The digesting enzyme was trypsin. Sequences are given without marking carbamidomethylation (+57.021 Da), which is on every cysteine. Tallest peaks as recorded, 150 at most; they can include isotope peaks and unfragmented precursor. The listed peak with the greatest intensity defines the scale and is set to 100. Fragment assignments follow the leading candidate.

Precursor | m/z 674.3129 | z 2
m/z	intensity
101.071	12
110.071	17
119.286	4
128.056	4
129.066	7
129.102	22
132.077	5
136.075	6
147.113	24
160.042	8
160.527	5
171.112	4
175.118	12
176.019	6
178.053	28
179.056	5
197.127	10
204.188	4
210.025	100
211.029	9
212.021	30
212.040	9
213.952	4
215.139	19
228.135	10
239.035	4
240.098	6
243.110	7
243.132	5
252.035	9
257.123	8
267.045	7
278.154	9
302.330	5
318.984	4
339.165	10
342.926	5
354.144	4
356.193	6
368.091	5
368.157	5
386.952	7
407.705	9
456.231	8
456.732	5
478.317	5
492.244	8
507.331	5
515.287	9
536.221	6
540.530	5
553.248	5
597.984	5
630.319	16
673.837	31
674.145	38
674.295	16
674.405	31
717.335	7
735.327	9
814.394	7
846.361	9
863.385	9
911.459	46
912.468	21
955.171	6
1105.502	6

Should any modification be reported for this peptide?
No, nothing to report.

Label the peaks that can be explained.
ion	m/z
y1 +K	147.113
y2 +M	278.154
y4 +DV	492.244
y6 +QD	735.327
y7 +Q	863.385
y9 +NQ	1105.502
y9^2	553.248
b2 +EL	243.132
y1-18	129.102
y7-17	846.361
b3-18	339.165
a2	215.139
Imm-Q	101.071

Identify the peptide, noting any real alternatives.
ELNQQQDDVMK
Confidence in the match: 99%

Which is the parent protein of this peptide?
RNA polymerase II C-terminal domain phosphatase-like 1 (CPL1, Q5YDB6), residues 26 to 36.

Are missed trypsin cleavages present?
No, none.